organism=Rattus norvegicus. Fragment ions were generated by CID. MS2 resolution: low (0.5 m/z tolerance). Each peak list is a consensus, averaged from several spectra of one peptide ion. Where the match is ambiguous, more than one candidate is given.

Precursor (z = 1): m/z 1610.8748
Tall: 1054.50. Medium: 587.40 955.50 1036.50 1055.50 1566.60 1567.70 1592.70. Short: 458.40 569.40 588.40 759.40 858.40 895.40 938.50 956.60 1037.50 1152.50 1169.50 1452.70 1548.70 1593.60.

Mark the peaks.
y5 (587.40), y7 +GD (759.40), y9 +PV (955.50), y10 +V (1054.50), y11 +D (1169.50), y14 +AIV (1452.70), y10-18 (1036.50), prec-18 (1592.70), y5+i (588.40), y9+i (956.60), y10-18+i (1037.50), y10+i (1055.50)

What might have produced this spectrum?
TGAIVDVPVGDELLGR
Conf.: 99%

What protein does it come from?
ATP synthase F(1) complex subunit alpha, mitochondrial (Atp5f1a, P15999), residues 134 to 149.

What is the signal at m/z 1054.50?
What appears at m/z 1054.50 is y10, namely the last 10 residues (VPVGDELLGR), charge 1+.